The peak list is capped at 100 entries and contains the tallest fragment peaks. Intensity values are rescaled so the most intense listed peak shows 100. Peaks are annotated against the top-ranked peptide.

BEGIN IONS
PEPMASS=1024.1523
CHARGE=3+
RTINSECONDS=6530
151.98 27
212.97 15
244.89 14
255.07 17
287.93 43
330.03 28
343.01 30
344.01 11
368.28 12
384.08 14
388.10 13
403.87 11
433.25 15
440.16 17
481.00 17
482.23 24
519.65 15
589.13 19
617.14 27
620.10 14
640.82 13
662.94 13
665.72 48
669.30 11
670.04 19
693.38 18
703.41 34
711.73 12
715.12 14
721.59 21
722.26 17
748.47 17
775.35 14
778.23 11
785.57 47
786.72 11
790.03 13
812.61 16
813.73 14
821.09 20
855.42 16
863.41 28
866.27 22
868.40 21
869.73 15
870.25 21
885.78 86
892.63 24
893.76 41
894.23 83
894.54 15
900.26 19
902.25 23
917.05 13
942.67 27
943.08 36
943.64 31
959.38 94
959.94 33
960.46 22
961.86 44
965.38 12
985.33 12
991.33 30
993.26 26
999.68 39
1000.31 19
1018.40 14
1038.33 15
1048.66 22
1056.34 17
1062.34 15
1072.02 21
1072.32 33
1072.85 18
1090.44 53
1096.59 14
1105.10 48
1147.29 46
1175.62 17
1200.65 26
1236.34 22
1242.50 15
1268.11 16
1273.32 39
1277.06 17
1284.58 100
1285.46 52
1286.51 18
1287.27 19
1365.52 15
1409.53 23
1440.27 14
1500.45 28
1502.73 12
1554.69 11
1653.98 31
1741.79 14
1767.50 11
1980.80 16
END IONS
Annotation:
775.35,y6+
388.10,y6++
959.38,y8+ +PS
1284.58,y11+ +PDL
1500.45,y13+ +TD
1980.80,y17+
343.01,b3+ +NEV
870.25,b7+
1090.44,b9+ +GY
785.57,b13++
894.23,b15++ +TD
942.67,b16++ +P
999.68,b17++ +D
1056.34,b18++ +L
1105.10,b19++ +P
1072.32,y9+ or y18++
1018.40,parent-H2O+++
1285.46,y11+ M+1
Shortlist: {"NEVERIEGYHTNQTDPDLPSPLFNER": "probable"}
Modifications: none; Explained intensity: 30%; Bonds covered: 10 of 25; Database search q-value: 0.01; Protein: Fructose-1,6-bisphosphatase class 1 3 (fbp3, P19912)

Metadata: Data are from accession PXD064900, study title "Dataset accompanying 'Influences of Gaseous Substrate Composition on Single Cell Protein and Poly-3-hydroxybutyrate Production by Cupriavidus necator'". The sample comes from Cupriavidus necator H16. The sample: strain: H16 (ATCC 17699); material: cell pellet; medium: defined minimal medium DSM 55 modified. The digesting enzyme was trypsin. Instrument | Orbitrap Fusion Lumos. MS2 resolution: low (0.5 m/z tolerance).